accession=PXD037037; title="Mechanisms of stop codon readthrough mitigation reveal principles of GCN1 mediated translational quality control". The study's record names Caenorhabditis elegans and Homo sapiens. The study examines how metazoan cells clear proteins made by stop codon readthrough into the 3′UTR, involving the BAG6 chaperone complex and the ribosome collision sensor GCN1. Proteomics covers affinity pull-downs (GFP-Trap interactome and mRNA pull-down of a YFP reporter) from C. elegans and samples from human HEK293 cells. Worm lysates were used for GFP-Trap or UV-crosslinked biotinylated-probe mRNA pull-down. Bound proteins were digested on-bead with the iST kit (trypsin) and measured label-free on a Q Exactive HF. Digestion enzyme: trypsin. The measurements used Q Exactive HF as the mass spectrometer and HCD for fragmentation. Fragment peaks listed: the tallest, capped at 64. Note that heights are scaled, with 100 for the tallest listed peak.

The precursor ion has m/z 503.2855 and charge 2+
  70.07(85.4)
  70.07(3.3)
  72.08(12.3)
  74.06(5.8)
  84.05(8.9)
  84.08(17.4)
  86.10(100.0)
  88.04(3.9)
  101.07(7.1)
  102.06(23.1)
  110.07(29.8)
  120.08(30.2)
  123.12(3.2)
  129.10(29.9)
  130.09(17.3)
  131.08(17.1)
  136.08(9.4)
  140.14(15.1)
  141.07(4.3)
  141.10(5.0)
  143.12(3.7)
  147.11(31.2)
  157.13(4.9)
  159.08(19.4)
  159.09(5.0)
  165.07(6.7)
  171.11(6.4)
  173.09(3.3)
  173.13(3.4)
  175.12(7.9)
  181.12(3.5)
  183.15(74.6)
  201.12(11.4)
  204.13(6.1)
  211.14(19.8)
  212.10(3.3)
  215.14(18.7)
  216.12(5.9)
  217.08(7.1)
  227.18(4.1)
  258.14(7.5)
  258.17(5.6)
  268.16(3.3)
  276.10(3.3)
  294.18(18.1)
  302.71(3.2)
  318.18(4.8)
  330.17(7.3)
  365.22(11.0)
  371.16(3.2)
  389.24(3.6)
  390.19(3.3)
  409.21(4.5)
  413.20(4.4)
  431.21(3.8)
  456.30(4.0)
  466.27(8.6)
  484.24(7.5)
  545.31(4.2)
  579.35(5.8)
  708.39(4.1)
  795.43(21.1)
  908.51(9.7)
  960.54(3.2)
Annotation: y(1) = 147.11 | y(2) = 294.18 | y(3) = 365.22 | y(4) = 466.27 | y(5) = 579.35 | y(6) = 708.39 | y(7) = 795.43 | y(8) = 908.51 | b(2) = 211.14 | y(1)-H2O = 129.10 | y(1)-NH3 = 130.09 | b(4)-H2O = 409.21 | a(2) = 183.15 | int TA = 173.09 | int LS-CO = 173.13 | int LS = 201.12 | int LT = 215.14 | int SE = 217.08 | int LSE = 330.17 | int SELT = 431.21 | P immonium = 70.07 | T immonium = 74.06 | E-H2O immonium = 84.05 | K-NH3 immonium = 84.08 | L/I immonium = 86.10 | E immonium = 102.06 | F immonium = 120.08
Best hit: PLSELTAFK
Chance of being right: 0.99
PTMs: none | Monoisotopic mass: 1004.5542 Da | Cleavages seen: 8 of 8 | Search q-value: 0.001 | Protein match: DNA-directed RNA polymerase subunit (rpoa-1, G5ED21) | Protein positions: 179-187 | Taxon: Caenorhabditis elegans | Measured neutral mass: 1004.556 Da | Order not fixed by the main ion series: none